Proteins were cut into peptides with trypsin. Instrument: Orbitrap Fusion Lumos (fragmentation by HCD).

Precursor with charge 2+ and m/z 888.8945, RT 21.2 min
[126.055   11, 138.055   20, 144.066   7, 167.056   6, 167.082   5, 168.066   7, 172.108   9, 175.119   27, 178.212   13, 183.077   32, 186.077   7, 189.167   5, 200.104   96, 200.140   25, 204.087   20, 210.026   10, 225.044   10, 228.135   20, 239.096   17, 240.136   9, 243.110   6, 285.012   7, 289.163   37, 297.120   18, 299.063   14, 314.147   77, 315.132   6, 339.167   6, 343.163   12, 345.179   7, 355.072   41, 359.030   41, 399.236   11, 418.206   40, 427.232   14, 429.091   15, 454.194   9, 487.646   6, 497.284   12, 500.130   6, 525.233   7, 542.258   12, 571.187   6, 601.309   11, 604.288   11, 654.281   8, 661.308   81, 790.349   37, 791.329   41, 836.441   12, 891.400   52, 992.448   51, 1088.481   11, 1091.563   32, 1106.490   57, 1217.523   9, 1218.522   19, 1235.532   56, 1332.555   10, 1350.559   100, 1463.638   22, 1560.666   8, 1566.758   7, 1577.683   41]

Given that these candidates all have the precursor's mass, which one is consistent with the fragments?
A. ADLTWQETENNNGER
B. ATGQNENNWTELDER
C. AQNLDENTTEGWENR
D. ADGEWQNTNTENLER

C, sequence AQNLDENTTEGWENR. Matches (b and y ions) = 1 for A, 2 for B, 17 for C and 1 for D.

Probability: 0.99
Ions assigned: 172.108 (a2+), 175.119 (y1+), 183.077 (b2-NH3+), 200.104 (b2+), 200.140 (int NL-CO), 228.135 (int NL), 243.110 (int QN), 289.163 (y2+), 297.120 (b3-NH3+), 314.147 (b3+), 343.163 (int NLD), 399.236 (a4+), 418.206 (y3+), 427.232 (b4+), 525.233 (b5-NH3+), 542.258 (b5+), 604.288 (y4+), 654.281 (b6-NH3+), 661.308 (y5+), 790.349 (y6+), 891.400 (y7+), 992.448 (y8+), 1088.481 (y9-H2O+), 1106.490 (y9+), 1217.523 (y10-H2O+), 1235.532 (y10+), 1332.555 (y11-H2O+), 1350.559 (y11+), 1463.638 (y12+), 1560.666 (y13-NH3+), 1577.683 (y13+)